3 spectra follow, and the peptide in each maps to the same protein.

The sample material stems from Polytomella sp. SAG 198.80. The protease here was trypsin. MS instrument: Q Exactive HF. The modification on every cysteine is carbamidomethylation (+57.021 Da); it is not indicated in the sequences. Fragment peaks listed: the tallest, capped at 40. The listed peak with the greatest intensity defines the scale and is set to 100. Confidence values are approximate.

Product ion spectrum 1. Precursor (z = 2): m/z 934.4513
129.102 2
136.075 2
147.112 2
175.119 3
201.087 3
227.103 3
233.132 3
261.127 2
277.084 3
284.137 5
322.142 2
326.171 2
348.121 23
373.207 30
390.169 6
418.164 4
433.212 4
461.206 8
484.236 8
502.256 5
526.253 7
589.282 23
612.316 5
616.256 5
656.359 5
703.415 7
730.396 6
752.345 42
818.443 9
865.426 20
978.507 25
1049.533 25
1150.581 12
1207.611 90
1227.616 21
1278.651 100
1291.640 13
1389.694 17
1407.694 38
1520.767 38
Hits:
1) AEM(ox)LEAGTALLYSEPEK	very high, 99%
Assignments:
129.102 2 y1-H2O
136.075 2 imm Y
147.112 2 y1
175.119 3 n/a
201.087 3 b2
227.103 3 int EP
233.132 3 int M(ox)L-CO
261.127 2 int M(ox)L
277.084 3 int EM(ox)
284.137 5 n/a
322.142 2 n/a
326.171 2 n/a
348.121 23 b3
373.207 30 y3
390.169 6 int EM(ox)L
418.164 4 n/a
433.212 4 a4
461.206 8 b4
484.236 8 y4-H2O
502.256 5 y4
526.253 7 n/a
589.282 23 y5
612.316 5 n/a
616.256 5 n/a
656.359 5 n/a
703.415 7 n/a
730.396 6 n/a
752.345 42 y6
818.443 9 n/a
865.426 20 y7
978.507 25 y8
1049.533 25 y9
1150.581 12 y10
1207.611 90 y11
1227.616 21 n/a
1278.651 100 y12
1291.640 13 n/a
1389.694 17 y13-H2O
1407.694 38 y13
1520.767 38 y14

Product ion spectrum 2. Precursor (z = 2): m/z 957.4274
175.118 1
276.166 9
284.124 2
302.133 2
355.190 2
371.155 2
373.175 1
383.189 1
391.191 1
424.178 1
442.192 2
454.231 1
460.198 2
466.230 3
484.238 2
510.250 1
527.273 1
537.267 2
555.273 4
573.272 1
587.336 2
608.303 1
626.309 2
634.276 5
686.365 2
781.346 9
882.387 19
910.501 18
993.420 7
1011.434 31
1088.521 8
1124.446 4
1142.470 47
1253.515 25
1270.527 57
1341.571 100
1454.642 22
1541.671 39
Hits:
1) ATEASLAQMETFNEDTR	very high, 99%
Assignments:
175.118 1 y1
276.166 9 y2
284.124 2 b3-H2O
302.133 2 b3
355.190 2 n/a
371.155 2 n/a
373.175 1 b4
383.189 1 n/a
391.191 1 y3
424.178 1 n/a
442.192 2 b5-H2O
454.231 1 n/a
460.198 2 b5
466.230 3 n/a
484.238 2 n/a
510.250 1 n/a
527.273 1 n/a
537.267 2 n/a
555.273 4 b6-H2O
573.272 1 n/a
587.336 2 n/a
608.303 1 n/a
626.309 2 b7-H2O
634.276 5 y5
686.365 2 n/a
781.346 9 y6
882.387 19 y7
910.501 18 n/a
993.420 7 y8-H2O
1011.434 31 y8
1088.521 8 n/a
1124.446 4 y9-H2O
1142.470 47 y9
1253.515 25 y10-NH3
1270.527 57 y10
1341.571 100 y11
1454.642 22 y12
1541.671 39 y13

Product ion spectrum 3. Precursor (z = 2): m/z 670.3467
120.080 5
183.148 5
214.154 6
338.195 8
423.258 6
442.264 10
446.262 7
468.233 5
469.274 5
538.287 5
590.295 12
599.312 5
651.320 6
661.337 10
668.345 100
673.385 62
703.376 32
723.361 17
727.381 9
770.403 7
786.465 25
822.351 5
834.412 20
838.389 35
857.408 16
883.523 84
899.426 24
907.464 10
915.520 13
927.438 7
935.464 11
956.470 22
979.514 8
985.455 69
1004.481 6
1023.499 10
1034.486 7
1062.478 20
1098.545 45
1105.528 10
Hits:
1) QLIFDNADYIK	very high, 99%
Assignments:
120.080 5 imm F
183.148 5 n/a
214.154 6 a2
338.195 8 n/a
423.258 6 y3
442.264 10 n/a
446.262 7 n/a
468.233 5 n/a
469.274 5 n/a
538.287 5 y4
590.295 12 n/a
599.312 5 b5-H2O
651.320 6 n/a
661.337 10 precursor-H2O^2
668.345 100 n/a
673.385 62 n/a
703.376 32 n/a
723.361 17 y6
727.381 9 n/a
770.403 7 n/a
786.465 25 n/a
822.351 5 n/a
834.412 20 n/a
838.389 35 y7
857.408 16 n/a
883.523 84 n/a
899.426 24 b8-H2O
907.464 10 n/a
915.520 13 n/a
927.438 7 n/a
935.464 11 n/a
956.470 22 n/a
979.514 8 n/a
985.455 69 y8
1004.481 6 n/a
1023.499 10 n/a
1034.486 7 n/a
1062.478 20 b9-H2O
1098.545 45 y9
1105.528 10 n/a

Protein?
leucine--tRNA ligase (PPAR00522_LOCUS6220, A0A7S0UUZ6, Polytomella parva).

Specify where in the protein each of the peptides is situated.
AEMLEAGTALLYSEPEK (504-520), ATEASLAQMETFNEDTR (550-566), QLIFDNADYIK (1062-1072).

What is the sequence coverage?
4% coverage, from 45 of 1124 residues.